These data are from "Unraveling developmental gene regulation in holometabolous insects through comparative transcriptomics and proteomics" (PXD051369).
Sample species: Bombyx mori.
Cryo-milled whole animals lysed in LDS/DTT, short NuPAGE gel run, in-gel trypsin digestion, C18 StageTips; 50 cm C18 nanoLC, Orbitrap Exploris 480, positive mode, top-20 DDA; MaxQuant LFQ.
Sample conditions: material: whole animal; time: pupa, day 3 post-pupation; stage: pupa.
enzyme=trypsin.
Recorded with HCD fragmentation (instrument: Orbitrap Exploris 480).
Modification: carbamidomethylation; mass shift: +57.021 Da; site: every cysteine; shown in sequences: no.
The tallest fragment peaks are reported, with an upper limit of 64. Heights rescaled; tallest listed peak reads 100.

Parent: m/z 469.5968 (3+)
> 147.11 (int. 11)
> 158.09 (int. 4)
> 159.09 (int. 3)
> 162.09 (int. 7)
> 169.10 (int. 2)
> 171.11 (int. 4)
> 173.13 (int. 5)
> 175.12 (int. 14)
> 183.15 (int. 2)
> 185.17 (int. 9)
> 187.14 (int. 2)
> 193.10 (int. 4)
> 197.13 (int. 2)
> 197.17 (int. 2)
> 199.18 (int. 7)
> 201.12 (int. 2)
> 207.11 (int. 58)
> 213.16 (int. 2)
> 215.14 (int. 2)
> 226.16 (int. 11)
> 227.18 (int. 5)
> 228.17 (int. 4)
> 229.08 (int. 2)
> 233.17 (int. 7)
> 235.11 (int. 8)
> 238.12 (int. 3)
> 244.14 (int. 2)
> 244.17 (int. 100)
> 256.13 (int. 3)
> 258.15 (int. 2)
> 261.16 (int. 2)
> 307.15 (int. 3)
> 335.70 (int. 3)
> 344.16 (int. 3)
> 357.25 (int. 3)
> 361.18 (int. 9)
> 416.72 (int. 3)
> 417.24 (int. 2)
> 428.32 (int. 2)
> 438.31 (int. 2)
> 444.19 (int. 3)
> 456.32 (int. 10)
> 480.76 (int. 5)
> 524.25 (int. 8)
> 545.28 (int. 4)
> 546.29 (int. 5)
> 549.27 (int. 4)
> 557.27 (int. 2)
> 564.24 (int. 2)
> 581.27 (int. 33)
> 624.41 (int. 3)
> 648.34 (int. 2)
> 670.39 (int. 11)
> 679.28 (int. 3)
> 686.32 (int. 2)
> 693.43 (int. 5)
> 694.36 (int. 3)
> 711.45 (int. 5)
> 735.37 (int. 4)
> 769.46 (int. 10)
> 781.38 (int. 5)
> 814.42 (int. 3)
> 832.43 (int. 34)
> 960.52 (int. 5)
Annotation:
y1: 147.11
y4: 549.27
y5: 648.34
y6: 735.37
y7: 832.43
y7++: 416.72
y8: 960.52
y8++: 480.76
b2: 235.11
y2-H2O: 258.15
y7-H2O: 814.42
a2: 207.11
LVKP internal: 438.31
PSVC internal: 444.19
PSVCL internal: 557.27
PSVCLE internal: 686.32
Assignment: SFLVKPSVCLEK
Confidence in the match: 0.99
Alternatives: nothing close
Mods: only the fixed ones | Monoisotopic mass: 1405.7639 Da | Matched intensity: 30% | Cleavages seen: 7 of 11 | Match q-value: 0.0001 | Protein match: Laminin subunit beta-2 (A0A8R1WKK3) | Protein's organism: Bombyx mori | Order not fixed by the main ion series: S1-F2, L3-V4, C9-E11
Probable second peptide in the scan: KLTIPASLGYGER (3+), giving y1 175.12, y3 361.18, b4 456.32, y4 524.25, y5 581.27, b6 624.41, y6 694.36, b7 711.45, y7 781.38